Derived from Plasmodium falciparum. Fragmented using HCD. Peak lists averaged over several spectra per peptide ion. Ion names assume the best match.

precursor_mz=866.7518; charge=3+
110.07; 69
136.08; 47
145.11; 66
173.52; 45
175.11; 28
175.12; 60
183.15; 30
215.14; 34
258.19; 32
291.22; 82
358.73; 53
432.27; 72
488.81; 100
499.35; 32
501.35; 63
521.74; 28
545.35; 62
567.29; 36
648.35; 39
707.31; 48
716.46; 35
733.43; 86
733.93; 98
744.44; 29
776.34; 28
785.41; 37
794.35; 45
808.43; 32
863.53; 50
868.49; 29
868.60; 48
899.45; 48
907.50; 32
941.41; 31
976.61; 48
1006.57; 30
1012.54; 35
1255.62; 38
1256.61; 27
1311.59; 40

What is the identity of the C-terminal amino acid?
It is arginine (R).

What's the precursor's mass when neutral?
Take the m/z, subtract 1.00728, multiply what remains by 3, and you get 2597.234 Da.

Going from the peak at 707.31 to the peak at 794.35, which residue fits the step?
The observed gap, 87.04, agrees with the residue mass of serine (S), 87.03.

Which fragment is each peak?
y1 at 175.12, y5 at 648.35, y6 at 785.41, y7 at 899.45, y8 at 1012.54, y10 at 1255.62, b1 at 258.19, b5 at 707.31, b6 at 794.35, b7 at 941.41, b6-H2O at 776.34, imm H at 110.07, tag ion at 145.11, y10 isotope at 1256.61

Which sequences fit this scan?
[iTRAQ4plex]-LSSC[Carbamidomethyl]DSFTSTINELNHC[Carbamidomethyl]LSLR [99%]